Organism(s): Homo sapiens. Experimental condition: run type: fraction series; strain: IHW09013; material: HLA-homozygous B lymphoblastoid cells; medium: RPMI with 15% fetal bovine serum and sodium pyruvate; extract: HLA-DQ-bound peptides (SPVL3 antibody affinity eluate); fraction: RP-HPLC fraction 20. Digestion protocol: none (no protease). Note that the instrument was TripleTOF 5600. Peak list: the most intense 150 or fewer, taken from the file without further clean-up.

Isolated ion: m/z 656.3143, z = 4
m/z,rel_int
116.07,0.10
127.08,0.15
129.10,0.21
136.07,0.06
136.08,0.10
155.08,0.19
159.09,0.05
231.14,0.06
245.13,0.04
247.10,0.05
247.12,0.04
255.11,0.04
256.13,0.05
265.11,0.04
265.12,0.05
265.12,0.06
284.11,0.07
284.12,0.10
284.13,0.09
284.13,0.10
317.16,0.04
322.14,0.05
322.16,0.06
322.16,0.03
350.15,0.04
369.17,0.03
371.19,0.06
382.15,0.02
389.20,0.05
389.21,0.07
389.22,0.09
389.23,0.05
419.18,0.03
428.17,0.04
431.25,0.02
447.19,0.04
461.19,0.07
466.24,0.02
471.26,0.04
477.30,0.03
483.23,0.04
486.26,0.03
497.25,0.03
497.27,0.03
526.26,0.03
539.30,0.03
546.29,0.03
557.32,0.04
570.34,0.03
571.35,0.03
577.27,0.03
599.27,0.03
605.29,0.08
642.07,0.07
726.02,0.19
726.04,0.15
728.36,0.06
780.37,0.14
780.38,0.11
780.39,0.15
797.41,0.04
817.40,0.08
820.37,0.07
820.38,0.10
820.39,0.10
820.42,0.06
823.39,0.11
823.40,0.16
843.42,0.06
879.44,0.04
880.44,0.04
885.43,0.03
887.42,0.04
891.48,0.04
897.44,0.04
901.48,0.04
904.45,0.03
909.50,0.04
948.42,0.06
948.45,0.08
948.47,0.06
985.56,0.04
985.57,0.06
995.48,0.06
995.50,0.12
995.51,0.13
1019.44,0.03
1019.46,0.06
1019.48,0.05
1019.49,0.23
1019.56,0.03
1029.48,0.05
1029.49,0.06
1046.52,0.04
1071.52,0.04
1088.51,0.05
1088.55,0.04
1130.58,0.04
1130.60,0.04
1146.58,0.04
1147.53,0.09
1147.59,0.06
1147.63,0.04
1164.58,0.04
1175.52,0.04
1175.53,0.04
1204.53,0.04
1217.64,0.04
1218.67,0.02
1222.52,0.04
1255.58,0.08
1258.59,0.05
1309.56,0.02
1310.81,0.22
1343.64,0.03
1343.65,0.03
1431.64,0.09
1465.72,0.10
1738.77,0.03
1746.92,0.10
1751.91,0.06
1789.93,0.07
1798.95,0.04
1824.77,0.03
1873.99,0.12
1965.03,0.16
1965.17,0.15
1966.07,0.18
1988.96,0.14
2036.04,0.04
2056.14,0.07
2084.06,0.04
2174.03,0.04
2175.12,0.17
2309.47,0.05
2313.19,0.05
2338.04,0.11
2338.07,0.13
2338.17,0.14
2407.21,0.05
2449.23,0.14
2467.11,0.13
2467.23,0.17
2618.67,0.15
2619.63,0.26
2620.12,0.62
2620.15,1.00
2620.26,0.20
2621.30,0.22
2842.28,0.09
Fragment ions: y3 +RVD at 389.21; y5 +TD at 605.29; y7 +SQ at 820.38; y8 +Q at 948.45; y9 +A at 1019.48; y10 +K at 1147.59; y15 at 1746.92; y17^2 +DQ at 995.48; y18^2 +W at 1088.51; y18^3 at 726.02; y19^3 +Y at 780.37; y20^3 +E at 823.39; b2 +GP at 155.08; b3 +E at 284.13; b4 +Y at 447.19; y3-18 at 371.19; y10-17 at 1130.58; y12-17 at 1343.65; a2 at 127.08; a3 at 256.13; Y immonium at 136.08
First choice: GPEYWDQETRNVKAQSQTDRVD - 0.99
Mods: none
Chemical formula: C110H168N34O41
Calculated monoisotopic mass: 2621.2106 Da
Share of listed intensity explained: 15%
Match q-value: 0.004
From protein: HLA class I histocompatibility antigen, A alpha chain (HLA-A, P04439)
Position in protein: 80-101
Precursor neutral mass: 2621.228 Da
Residues the ladder does not order: G1-P2, D6-Q7, E8-V12, S16-Q17, T18-D19, R20-D22